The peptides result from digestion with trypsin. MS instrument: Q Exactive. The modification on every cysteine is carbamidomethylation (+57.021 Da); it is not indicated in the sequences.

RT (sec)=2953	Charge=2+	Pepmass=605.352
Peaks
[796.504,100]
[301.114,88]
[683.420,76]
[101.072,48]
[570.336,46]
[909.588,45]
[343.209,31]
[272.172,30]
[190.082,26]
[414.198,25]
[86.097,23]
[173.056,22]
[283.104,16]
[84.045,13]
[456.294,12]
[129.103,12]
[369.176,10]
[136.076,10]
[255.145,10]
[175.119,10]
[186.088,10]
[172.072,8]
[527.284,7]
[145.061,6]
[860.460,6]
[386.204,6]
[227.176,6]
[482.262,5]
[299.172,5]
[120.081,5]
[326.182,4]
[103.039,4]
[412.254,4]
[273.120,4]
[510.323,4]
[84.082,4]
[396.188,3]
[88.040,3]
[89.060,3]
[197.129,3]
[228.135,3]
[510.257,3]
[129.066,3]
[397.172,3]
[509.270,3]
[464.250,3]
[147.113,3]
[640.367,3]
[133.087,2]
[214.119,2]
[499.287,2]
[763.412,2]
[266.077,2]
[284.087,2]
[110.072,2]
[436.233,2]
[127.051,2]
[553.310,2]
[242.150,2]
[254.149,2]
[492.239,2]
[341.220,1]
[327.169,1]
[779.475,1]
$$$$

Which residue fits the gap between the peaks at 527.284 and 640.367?
Observed difference: 113.083. Matching residue: leucine or isoleucine (L/I). Residue mass: 113.084.

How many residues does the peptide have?
Residues: 11.

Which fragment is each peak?
- 175.119: y(1)
- 272.172: y(2)
- 343.209: y(3)
- 456.294: y(4)
- 570.336: y(5)
- 683.420: y(6)
- 796.504: y(7)
- 909.588: y(8)
- 173.056: b(2)
- 301.114: b(3)
- 414.198: b(4)
- 527.284: b(5)
- 640.367: b(6)
- 255.145: y(2)-NH3
- 326.182: y(3)-NH3
- 553.310: y(5)-NH3
- 779.475: y(7)-NH3
- 283.104: b(3)-H2O
- 284.087: b(3)-NH3
- 396.188: b(4)-H2O
- 397.172: b(4)-NH3
- 509.270: b(5)-H2O
- 510.257: b(5)-NH3
- 88.040: a(1)
- 145.061: a(2)
- 273.120: a(3)
- 386.204: a(4)
- 499.287: a(5)
- 186.088: internal GQ
- 227.176: internal IL
- 228.135: internal LN
- 242.150: internal QI
- 299.172: internal GQI
- 341.220: internal LLN
- 412.254: internal GQIL
- 84.045: imm(Q-NH3)
- 86.097: imm(L/I)
- 101.072: imm(Q)

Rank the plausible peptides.
DGQILLNIAPR (almost certain)

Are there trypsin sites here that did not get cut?
Count: 0.

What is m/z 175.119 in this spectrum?
m/z 175.119 is labelled y(1), which refers to the last residue (R), charge 1+.